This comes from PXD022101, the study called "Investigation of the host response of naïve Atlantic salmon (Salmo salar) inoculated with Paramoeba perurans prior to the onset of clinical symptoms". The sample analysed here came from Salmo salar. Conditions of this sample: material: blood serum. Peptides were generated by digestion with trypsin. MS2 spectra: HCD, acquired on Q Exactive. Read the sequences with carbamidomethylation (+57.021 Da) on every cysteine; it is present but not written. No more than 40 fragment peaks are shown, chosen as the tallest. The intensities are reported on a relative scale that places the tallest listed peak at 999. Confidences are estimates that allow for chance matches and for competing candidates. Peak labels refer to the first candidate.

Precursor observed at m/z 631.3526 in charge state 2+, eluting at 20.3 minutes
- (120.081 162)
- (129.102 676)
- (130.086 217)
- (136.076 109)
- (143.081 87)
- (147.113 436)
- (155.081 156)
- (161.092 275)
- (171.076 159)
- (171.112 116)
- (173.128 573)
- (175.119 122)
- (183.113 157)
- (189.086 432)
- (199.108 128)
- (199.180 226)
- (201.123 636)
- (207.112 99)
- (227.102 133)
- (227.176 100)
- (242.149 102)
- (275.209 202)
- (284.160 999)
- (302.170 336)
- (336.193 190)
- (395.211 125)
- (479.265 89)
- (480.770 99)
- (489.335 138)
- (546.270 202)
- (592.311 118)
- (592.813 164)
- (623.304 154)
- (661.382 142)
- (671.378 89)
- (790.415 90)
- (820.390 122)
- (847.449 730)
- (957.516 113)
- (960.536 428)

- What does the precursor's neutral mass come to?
  1260.691 Da [(m/z − 1.00728) × 2].

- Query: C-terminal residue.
  K (lysine).

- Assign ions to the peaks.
  284.160 = b3-H2O, 847.449 = y8, 129.102 = y1-H2O, 201.123 = internal SI, 173.128 = internal SI-CO, 147.113 = y1, 189.086 = b2, 960.536 = y9, 302.170 = b3, 161.092 = a2, 199.180 = internal IL-CO, 130.086 = y1-NH3, 275.209 = y2, 171.076 = b2-H2O, 183.113 = internal SI-H2O, 661.382 = y6, 489.335 = y4, 171.112 = internal LG, 227.176 = internal IL, 480.770 = y9^2+

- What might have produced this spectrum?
  TSILGEGDTIKK, 0.99

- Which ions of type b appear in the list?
  b2 and b3.

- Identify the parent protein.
  Apolipoprotein F (APOF, B5X1J5), residues 38 to 49.

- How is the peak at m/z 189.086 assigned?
  m/z 189.086 is identified as b2, representing the first 2 residues (TS), charge 1+.

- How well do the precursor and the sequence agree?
  The computed m/z is 631.3535; the error is therefore -1.5 ppm.